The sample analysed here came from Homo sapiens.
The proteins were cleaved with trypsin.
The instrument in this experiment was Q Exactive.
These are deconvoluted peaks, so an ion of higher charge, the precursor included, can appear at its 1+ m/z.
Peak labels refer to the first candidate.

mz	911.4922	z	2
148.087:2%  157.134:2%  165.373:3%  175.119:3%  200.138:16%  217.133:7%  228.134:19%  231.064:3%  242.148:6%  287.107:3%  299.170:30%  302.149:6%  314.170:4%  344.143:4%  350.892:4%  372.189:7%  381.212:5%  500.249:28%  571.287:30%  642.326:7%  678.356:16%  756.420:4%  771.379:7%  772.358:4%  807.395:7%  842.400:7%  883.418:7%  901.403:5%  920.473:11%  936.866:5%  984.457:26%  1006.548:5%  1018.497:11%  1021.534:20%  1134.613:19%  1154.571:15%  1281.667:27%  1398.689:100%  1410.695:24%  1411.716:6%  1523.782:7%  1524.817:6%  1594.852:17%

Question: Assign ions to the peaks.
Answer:
m/z 175.119: y1
m/z 200.138: a2
m/z 228.134: b2
m/z 299.170: b3
m/z 314.170: int. AIE
m/z 678.356: y5
m/z 807.395: y6
m/z 920.473: y7
m/z 1021.534: y8
m/z 1134.613: y9
m/z 1281.667: y10
m/z 1523.782: y12
m/z 1594.852: y13

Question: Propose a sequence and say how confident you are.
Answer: NIAIEFLTLENEIFR
Chance of being right: 0.99

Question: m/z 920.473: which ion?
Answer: Peak m/z 920.473 -> y7: the last 7 residues (LENEIFR), charge 1+.

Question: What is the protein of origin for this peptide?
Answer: Structural maintenance of chromosomes protein 4 (SMC4, Q9NTJ3), residues 303 to 317.

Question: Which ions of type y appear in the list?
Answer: y1, y5, y6, y7, y8, y9, y10, y12 and y13.